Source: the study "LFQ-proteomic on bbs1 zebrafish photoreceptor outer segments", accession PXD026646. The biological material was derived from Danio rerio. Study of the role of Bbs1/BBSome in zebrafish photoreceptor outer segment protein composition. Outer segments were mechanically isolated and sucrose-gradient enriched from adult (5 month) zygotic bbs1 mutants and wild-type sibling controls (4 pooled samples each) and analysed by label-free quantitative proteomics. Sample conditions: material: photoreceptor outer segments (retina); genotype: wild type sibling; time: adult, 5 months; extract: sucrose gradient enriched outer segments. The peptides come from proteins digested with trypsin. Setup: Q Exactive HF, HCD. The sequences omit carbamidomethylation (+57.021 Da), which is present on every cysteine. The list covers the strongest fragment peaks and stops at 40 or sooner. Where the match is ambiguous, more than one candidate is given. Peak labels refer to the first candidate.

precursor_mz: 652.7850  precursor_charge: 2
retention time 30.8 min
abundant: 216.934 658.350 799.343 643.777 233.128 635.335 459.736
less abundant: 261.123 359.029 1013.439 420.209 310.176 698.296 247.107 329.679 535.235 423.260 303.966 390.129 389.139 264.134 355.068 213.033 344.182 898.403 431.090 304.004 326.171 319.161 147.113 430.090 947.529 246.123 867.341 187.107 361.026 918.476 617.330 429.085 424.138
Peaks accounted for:
- 147.113: y_1
- 319.161: y_3
- 420.209: y_4
- 535.235: y_5
- 698.296: y_6
- 799.343: y_7
- 898.403: y_8
- 1013.439: y_9
- 389.139: b_3-H2O
- 390.129: b_3-NH3
- 867.341: b_7-H2O
- 264.134: a_2
- 643.777: precursor-H2O^2
Best hit: QYDVTYDTGDK
Est. probability: 0.99
Formula: C56H81N13O23
Calculated mass: 1303.5568 Da
Share of listed intensity explained: 33%
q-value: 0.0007